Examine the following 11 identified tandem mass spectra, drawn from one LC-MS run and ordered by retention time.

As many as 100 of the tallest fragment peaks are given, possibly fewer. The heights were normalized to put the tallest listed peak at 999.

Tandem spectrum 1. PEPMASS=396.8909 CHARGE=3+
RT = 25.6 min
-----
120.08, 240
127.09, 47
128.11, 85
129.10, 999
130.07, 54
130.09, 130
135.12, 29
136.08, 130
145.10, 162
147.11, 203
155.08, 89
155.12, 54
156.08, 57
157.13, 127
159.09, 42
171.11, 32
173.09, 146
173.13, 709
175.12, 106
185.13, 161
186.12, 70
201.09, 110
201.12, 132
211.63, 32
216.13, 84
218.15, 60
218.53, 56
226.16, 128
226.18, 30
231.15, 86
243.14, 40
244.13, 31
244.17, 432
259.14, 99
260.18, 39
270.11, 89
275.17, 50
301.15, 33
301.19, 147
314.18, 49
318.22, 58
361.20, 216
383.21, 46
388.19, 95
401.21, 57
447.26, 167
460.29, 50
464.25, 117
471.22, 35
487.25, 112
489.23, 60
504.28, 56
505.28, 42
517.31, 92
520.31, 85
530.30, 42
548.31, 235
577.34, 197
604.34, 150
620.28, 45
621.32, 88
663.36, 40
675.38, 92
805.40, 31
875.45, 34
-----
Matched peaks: 129.10 = y1-H2O; 173.13 = a2; 147.11 = y1; 604.34 = y7; 201.12 = b2; 130.09 = y1-NH3; 517.31 = y6; 675.38 = y8; 186.12 = y2-H2O; 460.29 = y5; 275.17 = y3; 314.18 = int GGKA; 243.14 = int GGK; 875.45 = y10
Putative peptide: TVLAEASGGKAGK
Confidence: 98%
Formula: C50H89N15O18
Share of listed intensity explained: 37%
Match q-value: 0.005
Residues whose order the peaks leave open: T1-V2, A4-E5, G9-K10, A11-G12

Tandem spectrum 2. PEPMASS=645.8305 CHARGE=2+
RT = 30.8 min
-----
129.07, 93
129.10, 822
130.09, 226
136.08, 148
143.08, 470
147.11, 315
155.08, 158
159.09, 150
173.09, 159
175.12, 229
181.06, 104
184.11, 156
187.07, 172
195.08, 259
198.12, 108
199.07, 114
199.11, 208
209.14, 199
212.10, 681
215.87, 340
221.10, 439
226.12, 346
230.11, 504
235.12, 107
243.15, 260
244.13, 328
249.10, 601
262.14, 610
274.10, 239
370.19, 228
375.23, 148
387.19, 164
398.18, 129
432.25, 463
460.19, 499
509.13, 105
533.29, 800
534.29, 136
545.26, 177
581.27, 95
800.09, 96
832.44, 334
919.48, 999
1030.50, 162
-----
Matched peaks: 919.48 = y9; 129.10 = y1-H2O; 533.29 = y5; 262.14 = y2; 143.08 = b2; 432.25 = y4; 226.12 = b3-H2O; 832.44 = y8; 244.13 = b3; 147.11 = y1; 274.10 = int SGE; 130.09 = y1-NH3; 387.19 = int SGEI; 1030.50 = y10-NH3; 375.23 = y3
Putative peptide: AATQSGEITGIDK
Confidence: 99%
Formula: C53H91N15O22
Share of listed intensity explained: 49%
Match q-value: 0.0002
Residues whose order the peaks leave open: G6-I8

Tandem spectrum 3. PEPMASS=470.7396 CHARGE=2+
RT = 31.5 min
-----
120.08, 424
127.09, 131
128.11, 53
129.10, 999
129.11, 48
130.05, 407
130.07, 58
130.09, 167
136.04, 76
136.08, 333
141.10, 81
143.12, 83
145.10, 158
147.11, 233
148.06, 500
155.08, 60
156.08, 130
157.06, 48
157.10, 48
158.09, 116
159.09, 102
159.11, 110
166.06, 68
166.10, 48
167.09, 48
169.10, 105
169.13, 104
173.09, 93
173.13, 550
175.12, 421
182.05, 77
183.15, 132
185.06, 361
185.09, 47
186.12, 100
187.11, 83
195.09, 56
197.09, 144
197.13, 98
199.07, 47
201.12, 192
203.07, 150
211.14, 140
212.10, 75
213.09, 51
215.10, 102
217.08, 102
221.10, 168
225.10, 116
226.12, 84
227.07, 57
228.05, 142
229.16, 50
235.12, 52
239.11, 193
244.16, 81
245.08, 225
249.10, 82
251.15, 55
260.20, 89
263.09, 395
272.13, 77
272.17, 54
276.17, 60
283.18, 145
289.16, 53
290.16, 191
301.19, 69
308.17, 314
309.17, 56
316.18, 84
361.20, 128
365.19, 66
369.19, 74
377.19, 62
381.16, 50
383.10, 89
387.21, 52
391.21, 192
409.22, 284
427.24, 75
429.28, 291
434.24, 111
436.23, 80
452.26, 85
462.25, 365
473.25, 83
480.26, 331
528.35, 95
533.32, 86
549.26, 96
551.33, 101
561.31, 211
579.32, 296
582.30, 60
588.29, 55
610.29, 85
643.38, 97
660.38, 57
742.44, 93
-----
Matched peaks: 148.06 = y1; 130.05 = y1-H2O; 263.09 = y2; 462.25 = b5-H2O; 480.26 = b5; 308.17 = b3; 579.32 = b6; 409.22 = b4; 245.08 = y2-H2O; 561.31 = b6-H2O; 391.21 = b4-H2O; 290.16 = b6²⁺; 551.33 = a6; 452.26 = a5; 143.12 = a2; 660.38 = b7-H2O
Putative peptide: GLHTAVVDE
Confidence: 99%
Formula: C40H65N11O15
Share of listed intensity explained: 28%
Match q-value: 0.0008
Residues whose order the peaks leave open: G1-H3

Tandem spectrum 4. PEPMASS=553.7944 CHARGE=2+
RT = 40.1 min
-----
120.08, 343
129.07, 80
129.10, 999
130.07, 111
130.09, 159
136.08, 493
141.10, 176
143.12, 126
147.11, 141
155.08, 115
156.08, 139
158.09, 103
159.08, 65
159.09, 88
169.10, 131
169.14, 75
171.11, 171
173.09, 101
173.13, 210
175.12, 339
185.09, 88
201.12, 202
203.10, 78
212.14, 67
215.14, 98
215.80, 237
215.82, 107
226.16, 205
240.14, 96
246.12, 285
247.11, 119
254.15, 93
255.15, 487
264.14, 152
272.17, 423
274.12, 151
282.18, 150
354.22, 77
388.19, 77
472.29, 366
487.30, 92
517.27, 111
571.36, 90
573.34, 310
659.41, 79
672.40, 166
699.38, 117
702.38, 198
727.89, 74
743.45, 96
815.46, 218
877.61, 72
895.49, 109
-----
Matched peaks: 136.08 = Y immonium; 255.15 = y2-NH3; 272.17 = y2; 472.29 = y4; 175.12 = y1; 573.34 = y5; 815.46 = y7; 702.38 = y6; 264.14 = a2; 274.12 = b2-H2O; 158.09 = y1-NH3; 354.22 = y3-NH3; 388.19 = b3-NH3
Putative peptide: QYLETTVPR
Confidence: 99%
Formula: C49H79N13O16
Share of listed intensity explained: 36%
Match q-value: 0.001
Residues whose order the peaks leave open: Q1-Y2, T6-V7

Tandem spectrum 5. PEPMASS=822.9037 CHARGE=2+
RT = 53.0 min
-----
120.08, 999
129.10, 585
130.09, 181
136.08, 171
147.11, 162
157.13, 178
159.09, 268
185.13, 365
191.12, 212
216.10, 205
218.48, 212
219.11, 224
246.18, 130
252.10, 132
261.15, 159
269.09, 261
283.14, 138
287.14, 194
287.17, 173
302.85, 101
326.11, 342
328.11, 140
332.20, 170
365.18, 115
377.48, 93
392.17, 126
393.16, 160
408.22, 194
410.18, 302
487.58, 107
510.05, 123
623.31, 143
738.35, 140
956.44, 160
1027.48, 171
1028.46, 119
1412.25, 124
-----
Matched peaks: 120.08 = F immonium; 129.10 = y1-H2O; 185.13 = b2; 287.14 = int ASQ; 408.22 = y3; 130.09 = y1-NH3; 157.13 = a2; 1027.48 = y9; 332.20 = b3; 147.11 = y1; 956.44 = y8; 261.15 = y2; 623.31 = y5; 738.35 = y6
Putative peptide: IAFASQAAFDSQFNK
Confidence: 99%
Formula: C75H109N19O23
Share of listed intensity explained: 49%
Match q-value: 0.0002
Residues whose order the peaks leave open: I1-A2, A4-Q6, A8-F9, S11-Q12

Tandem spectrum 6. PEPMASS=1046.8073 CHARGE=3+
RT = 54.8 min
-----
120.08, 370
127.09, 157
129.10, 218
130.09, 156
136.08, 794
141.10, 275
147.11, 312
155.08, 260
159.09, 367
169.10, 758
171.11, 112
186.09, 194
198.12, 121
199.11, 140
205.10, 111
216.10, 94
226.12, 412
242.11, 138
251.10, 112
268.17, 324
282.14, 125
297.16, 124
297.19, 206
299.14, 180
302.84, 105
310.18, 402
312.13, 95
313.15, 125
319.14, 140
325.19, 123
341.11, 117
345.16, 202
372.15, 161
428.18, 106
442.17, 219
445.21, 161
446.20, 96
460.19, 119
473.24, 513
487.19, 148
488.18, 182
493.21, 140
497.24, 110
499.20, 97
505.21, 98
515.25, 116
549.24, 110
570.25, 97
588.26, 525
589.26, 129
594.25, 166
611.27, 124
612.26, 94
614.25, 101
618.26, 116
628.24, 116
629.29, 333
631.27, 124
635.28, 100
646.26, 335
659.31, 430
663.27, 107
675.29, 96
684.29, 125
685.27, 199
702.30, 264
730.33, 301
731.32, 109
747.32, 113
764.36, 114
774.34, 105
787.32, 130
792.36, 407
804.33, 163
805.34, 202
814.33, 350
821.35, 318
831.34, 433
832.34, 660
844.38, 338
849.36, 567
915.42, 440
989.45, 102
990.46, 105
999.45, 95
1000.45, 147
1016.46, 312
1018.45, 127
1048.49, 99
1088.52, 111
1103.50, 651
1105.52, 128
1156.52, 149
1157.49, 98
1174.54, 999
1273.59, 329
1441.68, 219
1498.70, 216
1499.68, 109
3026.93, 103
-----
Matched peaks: 1174.54 = y11; 136.08 = Y immonium; 169.10 = int PA; 832.34 = b8-NH3; 1103.50 = y10; 849.36 = b8; 588.26 = y4; 473.24 = y3; 915.42 = y8; 831.34 = b8-H2O; 659.31 = y5; 226.12 = int GPA; 310.18 = y2; 120.08 = F immonium; 159.09 = W immonium; 844.38 = y7; 646.26 = b7-NH3; 1273.59 = y12; 268.17 = int PAV; 821.35 = a8; 1016.46 = y9; 147.11 = y1; 730.33 = y6; 141.10 = int PA-CO; 155.08 = int GP; 1441.68 = y14; 129.10 = y1-H2O; 1498.70 = y15; 345.16 = int TGW; 186.09 = int AN; 488.18 = b5-NH3; 372.15 = int NAAD; 127.09 = int GP-CO; 130.09 = y1-NH3; 1156.52 = y11-H2O; 487.19 = b5-H2O; 319.14 = b3; 199.11 = int PT; 325.19 = int GPAV; 515.25 = int PTTGGT; 171.11 = int AV; 205.10 = b2; 663.27 = b7; 635.28 = a7; 505.21 = b5; 999.45 = y9-NH3; 216.10 = int TN
Putative peptide: FGNGETGWPTTGGTNYGPAVASTANAADYYK
Confidence: 99%
Formula: C139H196N36O48
Share of listed intensity explained: 66%
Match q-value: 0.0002
Residues whose order the peaks leave open: F1-G2, G4-E5, T6-G7, P9-Y16, P18-A19

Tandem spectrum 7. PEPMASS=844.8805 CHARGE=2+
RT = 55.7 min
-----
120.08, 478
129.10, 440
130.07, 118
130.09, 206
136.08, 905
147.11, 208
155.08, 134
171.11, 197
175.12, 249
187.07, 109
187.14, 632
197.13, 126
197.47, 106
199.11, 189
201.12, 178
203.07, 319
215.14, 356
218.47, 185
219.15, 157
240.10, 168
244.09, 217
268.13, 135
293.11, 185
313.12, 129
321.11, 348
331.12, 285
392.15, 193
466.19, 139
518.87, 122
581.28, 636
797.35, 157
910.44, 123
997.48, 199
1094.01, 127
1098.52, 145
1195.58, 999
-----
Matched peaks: 1195.58 = y10; 136.08 = Y immonium; 581.28 = y4; 187.14 = int IT-CO; 215.14 = int IT; 203.07 = b2; 331.12 = b4; 175.12 = y1; 244.09 = int DAG; 997.48 = y8; 171.11 = int PT-CO; 199.11 = int PT; 201.12 = int SI; 797.35 = y6; 1098.52 = y9; 313.12 = b4-H2O; 197.13 = int IT-H2O; 910.44 = y7; 187.07 = int DA
Putative peptide: SDAGYPTSITDYWGR
Confidence: 99%
Formula: C75H105N19O26
Share of listed intensity explained: 64%
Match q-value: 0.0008
Residues whose order the peaks leave open: S1-D2, A3-G4, T10-D11, Y12-G14

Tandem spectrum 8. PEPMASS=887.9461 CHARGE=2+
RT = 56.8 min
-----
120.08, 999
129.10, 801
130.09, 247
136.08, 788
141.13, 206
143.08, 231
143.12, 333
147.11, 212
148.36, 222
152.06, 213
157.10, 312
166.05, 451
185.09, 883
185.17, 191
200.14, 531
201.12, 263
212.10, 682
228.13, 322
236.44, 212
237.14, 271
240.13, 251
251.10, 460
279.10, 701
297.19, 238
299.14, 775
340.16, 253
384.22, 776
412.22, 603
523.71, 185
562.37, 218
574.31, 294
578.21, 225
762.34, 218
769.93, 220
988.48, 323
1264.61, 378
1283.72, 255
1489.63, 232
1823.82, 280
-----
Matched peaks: 120.08 = F immonium; 185.09 = b2; 129.10 = y1-H2O; 384.22 = a4; 299.14 = b3; 412.22 = b4; 1264.61 = y11; 157.10 = a2; 574.31 = y5; 130.09 = y1-NH3; 147.11 = y1
Putative peptide: SPNIVFEDADIENALK
Confidence: 90%
Formula: C78H123N19O28
Share of listed intensity explained: 41%
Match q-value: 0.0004
Residues whose order the peaks leave open: S1-P2, F6-I11, E12-L15

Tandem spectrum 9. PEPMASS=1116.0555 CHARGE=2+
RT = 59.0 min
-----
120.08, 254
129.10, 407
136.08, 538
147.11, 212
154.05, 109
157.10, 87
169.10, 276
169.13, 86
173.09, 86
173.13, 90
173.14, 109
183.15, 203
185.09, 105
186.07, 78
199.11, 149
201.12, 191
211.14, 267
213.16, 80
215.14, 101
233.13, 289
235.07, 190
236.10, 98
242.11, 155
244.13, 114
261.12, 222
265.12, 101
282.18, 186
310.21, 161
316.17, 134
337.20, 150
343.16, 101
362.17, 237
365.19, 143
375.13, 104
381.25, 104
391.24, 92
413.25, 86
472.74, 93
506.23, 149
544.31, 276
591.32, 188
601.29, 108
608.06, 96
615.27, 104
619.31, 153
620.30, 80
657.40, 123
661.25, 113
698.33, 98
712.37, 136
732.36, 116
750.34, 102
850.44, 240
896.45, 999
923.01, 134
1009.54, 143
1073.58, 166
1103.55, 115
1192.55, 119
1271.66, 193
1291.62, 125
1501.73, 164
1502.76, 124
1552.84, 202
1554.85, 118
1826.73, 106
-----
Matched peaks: 896.45 = y8; 136.08 = Y immonium; 129.10 = y1-H2O; 544.31 = int PAIVY; 261.12 = y2-NH3; 147.11 = y1; 1552.84 = y14; 1271.66 = y11; 235.07 = b2; 282.18 = int PAI; 1501.73 = b15-H2O; 242.11 = int PSG; 506.23 = int PSGTY; 1009.54 = y9; 712.37 = y6; 657.40 = int PAIVYL; 661.25 = b7-H2O; 375.13 = b4-H2O; 381.25 = int PAIV; 615.27 = b7-CH4SO; 343.16 = int PSGT; 391.24 = y3
Putative peptide: SM[+15.9949]GTTGQPAIVYLPSGTYLMK
Confidence: 90%
Formula: C99H159N23O31S2
Share of listed intensity explained: 45%
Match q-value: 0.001
Residues whose order the peaks leave open: S1-M2, G3-Q7, P8-I10, V11-Y12, P14-S15, G16-Y18, L19-M20

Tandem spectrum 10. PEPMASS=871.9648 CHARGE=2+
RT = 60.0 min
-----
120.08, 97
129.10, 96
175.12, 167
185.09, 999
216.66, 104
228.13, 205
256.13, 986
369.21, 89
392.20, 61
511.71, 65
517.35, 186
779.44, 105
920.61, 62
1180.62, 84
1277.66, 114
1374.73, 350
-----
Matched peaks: 185.09 = b2; 256.13 = b3; 1374.73 = y12; 228.13 = a3; 517.35 = y4; 175.12 = y1; 1277.66 = y11; 779.44 = y6; 120.08 = F immonium; 369.21 = b4; 1180.62 = y10
Putative peptide: [+42.0106]-AAAIPPGGTWFDTLKR
Confidence: 99%
Formula: C81H123N21O22
Share of listed intensity explained: 90%
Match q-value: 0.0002
Residues whose order the peaks leave open: A1-A2, G7-W10, F11-D12, T13-K15

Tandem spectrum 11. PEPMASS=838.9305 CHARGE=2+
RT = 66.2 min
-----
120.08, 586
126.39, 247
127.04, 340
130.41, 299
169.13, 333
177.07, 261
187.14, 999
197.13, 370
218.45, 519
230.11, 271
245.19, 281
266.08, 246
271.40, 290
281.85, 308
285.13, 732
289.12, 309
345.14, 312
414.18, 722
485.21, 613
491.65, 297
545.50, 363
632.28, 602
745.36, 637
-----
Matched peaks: 285.13 = b2; 414.18 = b3; 745.36 = b6; 485.21 = b4; 632.28 = b5; 120.08 = F immonium; 345.14 = int TQD; 245.19 = y2; 230.11 = int TQ
Putative peptide: FHEAFLTQDELTLI
Confidence: 90%
Formula: C78H117N17O24
Share of listed intensity explained: 48%
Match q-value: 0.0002
Residues whose order the peaks leave open: F1-H2, T7-T12

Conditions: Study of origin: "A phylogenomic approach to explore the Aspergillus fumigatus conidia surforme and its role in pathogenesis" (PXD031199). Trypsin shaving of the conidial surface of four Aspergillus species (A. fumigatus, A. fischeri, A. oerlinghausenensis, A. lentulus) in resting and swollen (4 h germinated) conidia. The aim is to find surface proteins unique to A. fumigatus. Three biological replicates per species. Recorded for this sample: material: conidial surface peptides (trypsin shaving); medium: potato dextrose agar. The digesting enzyme was trypsin. Data acquired on Q Exactive HF.